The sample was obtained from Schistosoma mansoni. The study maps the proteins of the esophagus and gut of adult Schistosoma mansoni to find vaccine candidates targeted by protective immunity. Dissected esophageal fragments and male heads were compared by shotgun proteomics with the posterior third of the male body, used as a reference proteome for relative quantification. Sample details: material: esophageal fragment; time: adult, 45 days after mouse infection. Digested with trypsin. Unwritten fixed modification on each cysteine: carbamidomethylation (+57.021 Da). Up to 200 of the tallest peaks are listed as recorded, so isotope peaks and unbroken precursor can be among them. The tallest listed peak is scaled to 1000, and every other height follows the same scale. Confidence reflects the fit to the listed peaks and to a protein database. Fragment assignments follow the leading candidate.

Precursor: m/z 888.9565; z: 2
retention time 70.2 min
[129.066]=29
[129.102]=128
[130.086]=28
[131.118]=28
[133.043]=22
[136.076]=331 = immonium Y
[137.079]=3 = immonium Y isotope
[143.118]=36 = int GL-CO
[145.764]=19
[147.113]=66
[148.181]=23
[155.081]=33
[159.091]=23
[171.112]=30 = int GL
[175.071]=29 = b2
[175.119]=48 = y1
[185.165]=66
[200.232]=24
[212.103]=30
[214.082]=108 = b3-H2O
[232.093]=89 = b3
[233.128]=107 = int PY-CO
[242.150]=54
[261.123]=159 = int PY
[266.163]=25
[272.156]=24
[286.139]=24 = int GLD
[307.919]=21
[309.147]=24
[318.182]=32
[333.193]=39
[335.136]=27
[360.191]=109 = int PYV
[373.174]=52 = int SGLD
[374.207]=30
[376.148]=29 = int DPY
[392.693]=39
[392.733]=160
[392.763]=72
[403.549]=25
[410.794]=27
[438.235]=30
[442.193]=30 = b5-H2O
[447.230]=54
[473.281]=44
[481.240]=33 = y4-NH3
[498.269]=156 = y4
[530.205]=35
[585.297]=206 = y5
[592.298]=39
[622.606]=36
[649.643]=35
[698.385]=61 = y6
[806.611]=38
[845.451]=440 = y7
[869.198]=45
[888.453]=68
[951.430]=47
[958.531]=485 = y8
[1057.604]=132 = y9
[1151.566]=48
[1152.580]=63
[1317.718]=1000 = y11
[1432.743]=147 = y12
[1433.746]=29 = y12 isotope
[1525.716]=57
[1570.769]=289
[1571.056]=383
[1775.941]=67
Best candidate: SSGLDPYVIFISPPER
Reliability: 90%
Modified residues: none
Chemical formula: C82H125N19O25
Calculated monoisotopic mass: 1775.9094 Da
Explained intensity: 61%
Cleavages seen: 11 of 15
Species: Schistosoma mansoni
Neutral mass: 1775.898 Da